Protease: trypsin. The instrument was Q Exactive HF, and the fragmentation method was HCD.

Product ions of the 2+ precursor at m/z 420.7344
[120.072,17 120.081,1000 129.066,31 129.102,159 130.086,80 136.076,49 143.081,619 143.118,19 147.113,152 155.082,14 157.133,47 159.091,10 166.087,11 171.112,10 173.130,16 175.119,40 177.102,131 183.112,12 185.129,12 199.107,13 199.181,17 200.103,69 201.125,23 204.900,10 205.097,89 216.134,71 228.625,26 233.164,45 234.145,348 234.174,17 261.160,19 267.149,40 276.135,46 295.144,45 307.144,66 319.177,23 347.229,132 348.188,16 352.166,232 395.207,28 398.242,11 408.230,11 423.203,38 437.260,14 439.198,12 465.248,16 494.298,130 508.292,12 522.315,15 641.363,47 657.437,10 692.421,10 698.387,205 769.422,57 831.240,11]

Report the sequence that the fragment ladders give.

A precursor at m/z 420.7344 with charge 2+ means a neutral mass of 839.454 Da.

Beginning at water plus a proton (19.018), read the y ions from the C-terminus:
y1 147.113: +128.095 = K
y2 234.145: +87.032 = S
y3 347.229: +113.084 = L/I
y4 494.298: +147.069 = F
y5 641.363: +147.065 = F
y6 698.387: +57.024 = G
y7 769.422: +71.035 = A
From the last y ion to the intact peptide (MH+): 71.04 = A

Series: b; read from: N-terminus; start: a proton (1.007):
b2 143.081: +142.074 = a gap consistent with A + A
b3 200.103: +57.022 = G

Match: AAGFFISK, calculated mass 839.454 Da. Caveat: nothing in these steps tells L from I.

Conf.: confident
What each peak is: 120.081 = imm F | 129.066 = AG internal | 129.102 = y1-H2O | 130.086 = y1-NH3 | 143.081 = b2 | 147.113 = y1 | 173.130 = IS-CO internal | 177.102 = GF-CO internal | 183.112 = IS-H2O internal | 200.103 = b3 | 201.125 = IS internal | 205.097 = GF internal | 216.134 = y2-H2O | 233.164 = FI-CO internal | 234.145 = y2 | 261.160 = FI internal | 267.149 = FF-CO internal | 276.135 = AGF internal | 295.144 = FF internal | 347.229 = y3 | 352.166 = GFF internal | 408.230 = FFI internal | 423.203 = AGFF internal | 465.248 = GFFI internal | 494.298 = y4 | 641.363 = y5 | 698.387 = y6 | 769.422 = y7